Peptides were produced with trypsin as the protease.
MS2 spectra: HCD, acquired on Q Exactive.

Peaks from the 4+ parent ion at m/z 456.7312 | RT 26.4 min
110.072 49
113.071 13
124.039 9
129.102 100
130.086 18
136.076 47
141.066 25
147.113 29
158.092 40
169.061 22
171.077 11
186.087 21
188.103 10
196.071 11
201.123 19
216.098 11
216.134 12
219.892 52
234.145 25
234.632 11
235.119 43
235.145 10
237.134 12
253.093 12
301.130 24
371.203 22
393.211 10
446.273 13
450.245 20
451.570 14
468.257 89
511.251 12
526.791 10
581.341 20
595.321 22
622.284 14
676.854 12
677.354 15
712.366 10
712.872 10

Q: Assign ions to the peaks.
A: y1 (147.113), y2 (234.145), y3 (371.203), y4 (468.257), y4++ (234.632), y5 (581.341), y9++ (526.791), y10++ (595.321), y11++ (676.854), y11+++ (451.570), y12++ (712.366), b2 (186.087), b11++ (622.284), y1-H2O (129.102), y1-NH3 (130.086), y2-H2O (216.134), y4-H2O (450.245), b2-NH3 (169.061), a2 (158.092), internal-NT-CO (188.103), internal-NT (216.098), internal-PH (235.119), internal-HD (253.093), internal-YH (301.130), imm H (110.072), imm Y (136.076), y11++ isotope (677.354), y12++ isotope (712.872)

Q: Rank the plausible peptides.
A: {"NANTAYHDEVKLPHSK": "firm"}

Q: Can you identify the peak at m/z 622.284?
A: The ion observed at m/z 622.284 is b11++. It represents the first 11 residues (NANTAYHDEVK), charge 2+.

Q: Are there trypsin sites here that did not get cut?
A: 1 in total, after K11.

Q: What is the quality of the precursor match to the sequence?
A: Using the theoretical m/z of 456.7313, one obtains an error of -0.3 ppm.